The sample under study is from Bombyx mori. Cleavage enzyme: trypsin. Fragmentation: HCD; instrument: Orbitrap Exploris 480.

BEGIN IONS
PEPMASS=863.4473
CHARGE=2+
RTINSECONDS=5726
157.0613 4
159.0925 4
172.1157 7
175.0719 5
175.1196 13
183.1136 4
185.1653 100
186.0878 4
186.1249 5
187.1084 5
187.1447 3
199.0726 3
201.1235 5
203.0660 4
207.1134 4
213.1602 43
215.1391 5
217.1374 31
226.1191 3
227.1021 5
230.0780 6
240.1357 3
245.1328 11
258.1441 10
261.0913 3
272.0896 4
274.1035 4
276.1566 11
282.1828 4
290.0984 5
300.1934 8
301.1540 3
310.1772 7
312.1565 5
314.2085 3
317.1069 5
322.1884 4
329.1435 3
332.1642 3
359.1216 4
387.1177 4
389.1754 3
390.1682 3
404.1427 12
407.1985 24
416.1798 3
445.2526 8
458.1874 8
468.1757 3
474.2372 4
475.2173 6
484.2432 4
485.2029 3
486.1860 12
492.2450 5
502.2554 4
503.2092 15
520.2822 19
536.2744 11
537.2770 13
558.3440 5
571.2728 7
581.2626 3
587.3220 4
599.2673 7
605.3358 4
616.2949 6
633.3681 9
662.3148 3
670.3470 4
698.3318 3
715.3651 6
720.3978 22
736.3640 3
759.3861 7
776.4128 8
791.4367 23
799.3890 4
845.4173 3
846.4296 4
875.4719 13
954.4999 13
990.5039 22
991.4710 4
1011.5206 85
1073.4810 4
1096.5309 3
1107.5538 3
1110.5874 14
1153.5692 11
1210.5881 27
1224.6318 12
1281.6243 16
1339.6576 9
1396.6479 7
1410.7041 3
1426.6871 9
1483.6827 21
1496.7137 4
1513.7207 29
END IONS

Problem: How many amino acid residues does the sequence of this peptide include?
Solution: Residue count: 16.

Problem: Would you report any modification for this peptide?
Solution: No modifications to list.

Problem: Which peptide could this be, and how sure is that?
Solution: LVSSDNVGYASLLMEK
Reliability: 0.90

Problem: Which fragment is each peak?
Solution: y2 +EK (276.1566); y3 +M (407.1985); y4 +L (520.2822); y5 +L (633.3681); y6 +S (720.3978); y7 +A (791.4367); y8 +Y (954.4999); y9 +G (1011.5206); y10 +V (1110.5874); y11 +N (1224.6318); y12 +D (1339.6576); y13 +S (1426.6871); y14 +S (1513.7207); b2 +LV (213.1602); b3 +S (300.1934); b5 +SD (502.2554); b6 +N (616.2949); b7 +V (715.3651); y2-H2O (258.1441); y3-NH3 (390.1682); b3-H2O (282.1828); b5-H2O (484.2432); b6-NH3 (599.2673); b7-NH3 (698.3318); a2 (185.1653); internal SS-H2O (157.0613); internal SS (175.0719); internal SL-H2O (183.1136); internal VS (187.1084); internal SL (201.1235); internal SD (203.0660); internal LM-CO (217.1374); internal DN (230.0780); internal LM (245.1328); internal ME (261.0913); internal SSD-H2O (272.0896); internal SSD (290.0984); internal SLL (314.2085); internal SSDN (404.1427); internal SDNV (416.1798); internal SLLM (445.2526)

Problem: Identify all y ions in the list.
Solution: y2, y3, y4, y5, y6, y7, y8, y9, y10, y11, y12, y13 and y14.

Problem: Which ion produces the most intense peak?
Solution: m/z 185.1653 is identified as a2, representing the first 2 residues (LV), charge 1+, minus CO.

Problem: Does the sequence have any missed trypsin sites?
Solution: Zero missed sites.

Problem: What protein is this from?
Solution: Neutral ceramidase (A0A8R2HNY3), residues 235 to 250 (shared; other genes: 1).